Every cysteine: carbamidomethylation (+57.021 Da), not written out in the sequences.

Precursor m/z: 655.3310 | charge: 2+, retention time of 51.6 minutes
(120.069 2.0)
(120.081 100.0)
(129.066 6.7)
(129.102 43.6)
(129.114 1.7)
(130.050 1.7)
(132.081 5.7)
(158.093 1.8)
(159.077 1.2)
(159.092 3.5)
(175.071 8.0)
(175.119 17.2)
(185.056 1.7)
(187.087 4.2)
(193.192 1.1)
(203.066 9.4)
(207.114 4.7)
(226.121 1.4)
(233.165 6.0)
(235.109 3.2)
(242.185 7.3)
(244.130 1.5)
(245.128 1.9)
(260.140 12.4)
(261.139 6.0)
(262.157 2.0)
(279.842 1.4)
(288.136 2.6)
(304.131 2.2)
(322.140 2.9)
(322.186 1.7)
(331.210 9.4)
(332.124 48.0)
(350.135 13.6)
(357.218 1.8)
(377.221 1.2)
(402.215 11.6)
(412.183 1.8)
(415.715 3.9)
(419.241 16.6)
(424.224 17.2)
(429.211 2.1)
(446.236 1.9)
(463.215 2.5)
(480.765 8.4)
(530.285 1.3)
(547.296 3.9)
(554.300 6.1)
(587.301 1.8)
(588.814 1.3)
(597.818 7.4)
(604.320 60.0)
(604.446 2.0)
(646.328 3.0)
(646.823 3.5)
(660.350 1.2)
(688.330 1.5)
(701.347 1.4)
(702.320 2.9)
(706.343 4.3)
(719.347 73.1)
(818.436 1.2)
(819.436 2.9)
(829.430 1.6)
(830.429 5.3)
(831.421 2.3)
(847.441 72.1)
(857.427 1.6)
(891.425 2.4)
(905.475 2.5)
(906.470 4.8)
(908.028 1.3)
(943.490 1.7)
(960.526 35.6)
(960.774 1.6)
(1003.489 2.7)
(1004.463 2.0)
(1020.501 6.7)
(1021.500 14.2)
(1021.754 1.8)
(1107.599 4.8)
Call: DSFLKDGQPFR
Estimated confidence: secure, 99%
Calculated monoisotopic mass: 1308.6463 Da
Bond coverage: 10 of 10
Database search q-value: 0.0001
Precursor neutral mass: 1308.647 Da
Peak identities:
y1: 175.119
y2: 322.186
y3: 419.241
y4: 547.296
y5: 604.320
y6: 719.347
y7: 847.441
y7++: 424.224
y8: 960.526
y8++: 480.765
y9: 1107.599
y9++: 554.300
y10++: 597.818
b2: 203.066
b3: 350.135
b4: 463.215
b6: 706.343
b8: 891.425
y1-NH3: 158.093
y3-NH3: 402.215
y6-NH3: 702.320
y7-H2O: 829.430
y7-NH3++: 415.715
y8-NH3: 943.490
y10-H2O++: 588.814
b2-H2O: 185.056
b3-H2O: 332.124
b6-H2O: 688.330
a2: 175.071
a3: 322.140
prec-H2O++: 646.328
prec-NH3++: 646.823
internal SF-CO: 207.114
internal QP: 226.121
internal SF: 235.109
internal LK: 242.185
internal KD: 244.130
internal PF: 245.128
internal KDGQ: 429.211
imm(F): 120.081
imm(R): 129.114

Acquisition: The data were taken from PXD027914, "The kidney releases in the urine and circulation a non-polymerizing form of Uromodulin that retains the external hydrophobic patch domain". The sample under study is from Homo sapiens. Cleavage enzyme: trypsin. Fragmentation = HCD.